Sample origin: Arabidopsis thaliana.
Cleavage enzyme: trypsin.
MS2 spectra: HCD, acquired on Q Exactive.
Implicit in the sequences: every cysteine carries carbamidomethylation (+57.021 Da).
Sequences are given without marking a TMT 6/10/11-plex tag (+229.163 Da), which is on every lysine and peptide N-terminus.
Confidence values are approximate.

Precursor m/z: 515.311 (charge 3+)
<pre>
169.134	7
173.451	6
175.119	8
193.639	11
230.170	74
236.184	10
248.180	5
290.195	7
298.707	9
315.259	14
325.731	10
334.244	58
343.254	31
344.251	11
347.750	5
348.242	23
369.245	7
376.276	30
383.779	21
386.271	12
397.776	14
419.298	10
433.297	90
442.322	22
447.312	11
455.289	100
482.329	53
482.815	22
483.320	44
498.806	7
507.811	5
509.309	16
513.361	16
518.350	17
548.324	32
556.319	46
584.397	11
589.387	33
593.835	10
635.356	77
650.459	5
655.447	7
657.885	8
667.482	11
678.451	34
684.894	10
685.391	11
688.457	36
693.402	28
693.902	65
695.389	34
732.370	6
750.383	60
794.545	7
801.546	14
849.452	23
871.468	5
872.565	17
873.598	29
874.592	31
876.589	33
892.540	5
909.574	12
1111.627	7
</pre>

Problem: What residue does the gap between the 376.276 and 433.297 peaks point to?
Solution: Observed difference: 57.021. Matching residue: glycine (G). Residue mass: 57.021.

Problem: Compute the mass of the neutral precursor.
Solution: Take the m/z, subtract 1.00728, multiply what remains by 3, and you get 1542.911 Da.

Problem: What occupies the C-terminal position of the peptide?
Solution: K = lysine.

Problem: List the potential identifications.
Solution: RLPVVDSDGK 99%

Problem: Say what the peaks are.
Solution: 376.276 [y1] | 433.297 [y2] | 548.324 [y3] | 635.356 [y4] | 750.383 [y5] | 849.452 [y6] | 386.271 [b1] | 193.639 [b1^2] | 298.707 [b3^2] | 348.242 [b4^2] | 794.545 [b5] | 397.776 [b5^2] | 909.574 [b6] | 455.289 [b6^2] | 498.806 [b7^2] | 1111.627 [b8] | 556.319 [b8^2] | 732.370 [y5-18] | 482.329 [b2-17] | 290.195 [b3-17^2] | 678.451 [b4-17] | 892.540 [b6-17] | 509.309 [parent-18^3] | 230.170 [tag ion]

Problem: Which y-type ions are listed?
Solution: y1, y2, y3, y4, y5 and y6.

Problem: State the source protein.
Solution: CBS domain-containing protein CBSX1, chloroplastic (CBSX1, O23193), residues 202 to 211 (not unique: other genes encoding it, 3).

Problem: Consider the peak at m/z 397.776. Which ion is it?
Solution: The signal at m/z 397.776 is annotated b5^2: the first 5 residues (RLPVV), charge 2+.